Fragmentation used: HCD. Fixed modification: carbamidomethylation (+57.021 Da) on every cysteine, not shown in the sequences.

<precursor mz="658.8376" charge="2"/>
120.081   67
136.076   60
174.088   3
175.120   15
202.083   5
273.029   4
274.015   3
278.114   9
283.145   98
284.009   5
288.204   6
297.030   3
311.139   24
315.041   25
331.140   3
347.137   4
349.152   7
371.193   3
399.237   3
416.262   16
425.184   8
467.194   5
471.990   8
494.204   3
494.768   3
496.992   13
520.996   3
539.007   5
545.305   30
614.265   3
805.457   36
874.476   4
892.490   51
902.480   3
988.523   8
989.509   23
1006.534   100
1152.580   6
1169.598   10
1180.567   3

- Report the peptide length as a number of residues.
  It has 10 residues.

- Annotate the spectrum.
  y1 +R 175.120
y2 +L 288.204
y3 +Q 416.262
y4 +E 545.305
y6 +FL 805.457
y7 +S 892.490
y8 +N 1006.534
y9 +Y 1169.598
b2 +FY 311.139
b3 +N 425.184
y3-NH3 399.237
y7-H2O 874.476
y8-H2O 988.523
y8-NH3 989.509
y8-H2O++ 494.768
y9-NH3 1152.580
b4-H2O 494.204
a2 283.145
internal NS-CO 174.088
internal NS 202.083
internal YN 278.114
internal NSF-H2O 331.140
internal NSF 349.152
internal LEQ 371.193
F immonium 120.081
Y immonium 136.076

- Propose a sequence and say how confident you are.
  FYNSFLEQLR (99%)

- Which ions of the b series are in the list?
  b2 and b3.

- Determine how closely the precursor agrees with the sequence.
  The theoretical m/z is 658.8353, which gives an error of +3.5 ppm.